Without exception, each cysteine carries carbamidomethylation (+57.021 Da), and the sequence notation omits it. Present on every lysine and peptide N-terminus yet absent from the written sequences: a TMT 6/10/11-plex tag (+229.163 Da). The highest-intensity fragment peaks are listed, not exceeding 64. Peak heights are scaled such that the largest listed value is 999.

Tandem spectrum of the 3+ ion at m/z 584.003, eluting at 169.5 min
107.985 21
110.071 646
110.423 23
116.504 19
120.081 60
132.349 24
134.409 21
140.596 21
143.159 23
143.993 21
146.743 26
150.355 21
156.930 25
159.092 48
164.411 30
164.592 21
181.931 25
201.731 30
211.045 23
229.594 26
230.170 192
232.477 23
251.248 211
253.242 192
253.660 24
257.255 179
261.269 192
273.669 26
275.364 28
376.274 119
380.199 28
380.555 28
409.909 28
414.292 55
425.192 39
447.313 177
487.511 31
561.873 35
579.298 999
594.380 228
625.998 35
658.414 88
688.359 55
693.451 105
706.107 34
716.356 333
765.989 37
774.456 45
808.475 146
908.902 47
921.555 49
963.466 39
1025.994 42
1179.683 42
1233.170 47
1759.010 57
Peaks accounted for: y1 at 376.274; y2 at 447.313; y3 at 594.380; y4 at 693.451; y5 at 808.475; y6 at 921.555; b3 at 579.298; b4 at 716.356; a4 at 688.359; imm. H at 110.071; imm. F at 120.081; cleaved tag at 230.170
Putative peptide: SFDHLIDVFAK
Probability correct: 0.99
PTMs: only the fixed ones
Explained intensity: 60%
Bonds covered: 8 of 10
Protein match: Annexin (MGAL_10B044679, A0A8B6DAC4)
Position in protein: 187-197
Measured neutral mass: 1748.987 Da

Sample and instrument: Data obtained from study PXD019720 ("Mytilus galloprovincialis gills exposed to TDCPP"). The sample under study is from Mytilus galloprovincialis. Conditions of this sample: run type: fraction series; material: gills; mixed conditions: control, solvent control (acetone) and TDCPP 10 µg/L at 7 and 28 days; extract: high pH reversed-phase peptide fraction; fraction: fraction 8. Enzyme: trypsin. Which instrument? LTQ Orbitrap Elite.